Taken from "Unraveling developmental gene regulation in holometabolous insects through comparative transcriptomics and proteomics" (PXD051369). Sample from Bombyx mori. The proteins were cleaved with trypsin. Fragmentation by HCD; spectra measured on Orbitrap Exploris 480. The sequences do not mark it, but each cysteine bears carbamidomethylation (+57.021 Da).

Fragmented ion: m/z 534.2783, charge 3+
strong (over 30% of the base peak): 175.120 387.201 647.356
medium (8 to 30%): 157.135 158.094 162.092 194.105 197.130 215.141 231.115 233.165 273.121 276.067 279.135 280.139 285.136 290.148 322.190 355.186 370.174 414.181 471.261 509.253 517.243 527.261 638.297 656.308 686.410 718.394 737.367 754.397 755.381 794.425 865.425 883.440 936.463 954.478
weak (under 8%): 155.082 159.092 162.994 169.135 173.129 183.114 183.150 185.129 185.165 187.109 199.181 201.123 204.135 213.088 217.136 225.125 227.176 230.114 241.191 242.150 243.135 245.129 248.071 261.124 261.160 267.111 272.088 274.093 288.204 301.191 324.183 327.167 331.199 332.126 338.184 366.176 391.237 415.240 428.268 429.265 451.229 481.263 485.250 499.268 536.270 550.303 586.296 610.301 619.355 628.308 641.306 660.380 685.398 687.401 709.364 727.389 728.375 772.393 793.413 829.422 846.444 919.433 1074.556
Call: ELFHEVQALFPDR (prob. 0.99)
Formula: C74H109N19O21
Mass error: +5.3 ppm
Intensity explained: 65%
Backbone bonds with an ion: 9 of 12
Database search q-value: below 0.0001
From protein: Beta-hexosaminidase (BmGlcNAcase2, A4PHN7)
Species: Bombyx mori
Stretches of unproven order: E1-L2, F3-H4, L9-F10
Marked peaks: 157.135 [internal-AL-CO], 158.094 [y1-NH3], 175.120 [y1], 185.129 [internal-AL], 194.105 [y3++], 213.088 [internal-PD], 215.141 [a2], 217.136 [internal-FP-CO], 225.125 [b2-H2O], 233.165 [internal-LF-CO], 243.135 [b2], 245.129 [internal-FP], 261.160 [internal-LF], 267.111 [internal-HE], 273.121 [y2-NH3], 285.136 [internal-FH], 290.148 [y2], 324.183 [y5++], 370.174 [y3-NH3], 387.201 [y3], 414.181 [internal-FHE], 499.268 [a4], 509.253 [b4-H2O], 517.243 [y4-NH3], 527.261 [b4], 638.297 [b5-H2O], 647.356 [y5], 656.308 [b5], 718.394 [y6], 727.389 [y12-H2O++], 737.367 [b6-H2O], 755.381 [b6], 829.422 [y7-NH3], 846.444 [y7], 865.425 [b7-H2O], 883.440 [b7], 936.463 [b8-H2O], 954.478 [b8], 1074.556 [y9]